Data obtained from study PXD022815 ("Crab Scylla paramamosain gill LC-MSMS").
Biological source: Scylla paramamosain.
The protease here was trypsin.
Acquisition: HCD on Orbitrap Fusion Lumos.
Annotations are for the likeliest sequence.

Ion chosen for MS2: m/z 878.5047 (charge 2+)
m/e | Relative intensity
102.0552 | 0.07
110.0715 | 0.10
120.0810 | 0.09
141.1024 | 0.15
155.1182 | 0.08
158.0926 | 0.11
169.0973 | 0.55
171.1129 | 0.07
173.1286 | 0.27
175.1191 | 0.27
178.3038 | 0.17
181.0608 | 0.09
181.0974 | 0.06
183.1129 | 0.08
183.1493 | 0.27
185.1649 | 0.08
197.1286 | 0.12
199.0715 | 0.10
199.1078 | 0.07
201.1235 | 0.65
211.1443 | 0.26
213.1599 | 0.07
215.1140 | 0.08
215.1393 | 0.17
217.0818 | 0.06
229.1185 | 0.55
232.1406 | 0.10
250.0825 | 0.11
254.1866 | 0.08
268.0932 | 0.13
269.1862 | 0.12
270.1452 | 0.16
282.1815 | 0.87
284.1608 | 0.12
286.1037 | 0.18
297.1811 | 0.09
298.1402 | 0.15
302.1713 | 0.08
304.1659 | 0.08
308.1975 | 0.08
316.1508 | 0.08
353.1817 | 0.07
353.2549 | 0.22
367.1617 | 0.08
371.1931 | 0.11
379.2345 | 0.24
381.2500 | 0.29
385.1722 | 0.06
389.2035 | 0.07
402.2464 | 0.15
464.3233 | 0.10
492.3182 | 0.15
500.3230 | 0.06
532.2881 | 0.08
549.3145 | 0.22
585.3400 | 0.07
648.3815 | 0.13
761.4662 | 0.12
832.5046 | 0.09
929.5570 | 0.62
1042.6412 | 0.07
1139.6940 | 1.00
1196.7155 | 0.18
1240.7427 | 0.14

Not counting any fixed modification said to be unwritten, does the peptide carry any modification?
None to report.

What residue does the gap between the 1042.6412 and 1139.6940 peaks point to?
Observed 97.0528, residue mass 97.0528, matched to proline (P).

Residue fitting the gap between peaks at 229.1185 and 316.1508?
The separation is 87.0323, consistent with serine (S) at residue mass 87.0320.

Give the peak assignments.
175.1191 y1, 232.1406 y2, 402.2464 y4, 549.3145 y5, 648.3815 y6, 761.4662 y7, 832.5046 y8, 929.5570 y9, 1042.6412 y10, 1139.6940 y11, 1240.7427 y12, 229.1185 b2, 316.1508 b3, 158.0926 y1-NH3, 215.1140 y2-NH3, 532.2881 y5-NH3, 298.1402 b3-H2O, 385.1722 b4-H2O, 201.1235 a2, 141.1024 int(PA-CO), 169.0973 int(PA), 171.1129 int(GL), 181.0974 int(TP-H2O), 183.1493 int(PL-CO), 185.1649 int(LV-CO), 197.1286 int(LT-H2O), 199.0715 int(ES-H2O), 199.1078 int(TP), 211.1443 int(PL), 213.1599 int(LV), 215.1393 int(LT), 217.0818 int(ES), 282.1815 int(LPA), 284.1608 int(SLT-H2O), 302.1713 int(SLT), 304.1659 int(VFG), 308.1975 int(PLP), 379.2345 int(PLPA), 381.2500 int(PALV), 389.2035 int(SSLT), 492.3182 int(PLPAL), 585.3400 int(PALVFG), 102.0552 Imm-E, 120.0810 Imm-F

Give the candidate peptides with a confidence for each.
VESSLTPLPALVFGLGR
Est. probability: 99%